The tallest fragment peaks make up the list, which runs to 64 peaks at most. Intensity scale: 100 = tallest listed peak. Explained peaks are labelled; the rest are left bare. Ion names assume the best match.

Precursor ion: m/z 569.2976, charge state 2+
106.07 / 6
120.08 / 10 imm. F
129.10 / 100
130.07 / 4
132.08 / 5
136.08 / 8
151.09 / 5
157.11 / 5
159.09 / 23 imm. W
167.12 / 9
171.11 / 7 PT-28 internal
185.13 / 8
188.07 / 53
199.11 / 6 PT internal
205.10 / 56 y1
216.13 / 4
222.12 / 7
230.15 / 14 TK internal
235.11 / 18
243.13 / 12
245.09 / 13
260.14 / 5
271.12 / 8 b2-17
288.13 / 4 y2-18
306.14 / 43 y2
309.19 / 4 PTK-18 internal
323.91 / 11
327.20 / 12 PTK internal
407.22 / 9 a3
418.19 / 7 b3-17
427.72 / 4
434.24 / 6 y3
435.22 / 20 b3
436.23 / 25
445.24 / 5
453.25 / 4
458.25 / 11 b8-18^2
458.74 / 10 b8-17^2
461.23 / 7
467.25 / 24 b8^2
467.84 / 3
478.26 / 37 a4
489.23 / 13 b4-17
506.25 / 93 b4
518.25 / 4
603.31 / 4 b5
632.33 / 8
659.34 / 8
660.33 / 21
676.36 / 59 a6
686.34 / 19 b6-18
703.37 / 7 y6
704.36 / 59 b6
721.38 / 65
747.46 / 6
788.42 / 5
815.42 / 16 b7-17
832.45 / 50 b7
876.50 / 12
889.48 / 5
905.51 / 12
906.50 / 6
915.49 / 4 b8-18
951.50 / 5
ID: RMFAPTKTW
Match confidence: high, 99%
Alternatives: none
Molecular formula: C53H80N14O12S; Precursor mass error: +0.5 ppm; Explained intensity: 57%; Precursor neutral mass: 1136.581 Da

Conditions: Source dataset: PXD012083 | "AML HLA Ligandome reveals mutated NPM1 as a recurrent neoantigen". The sample is from Homo sapiens. Experimental condition: material: peripheral blood mononuclear cells; clinical group: acute myeloid leukemia; extract: HLA-bound peptides (immunoprecipitation). These peptides were analyzed without prior protease digestion. For these spectra the fragmentation method was HCD.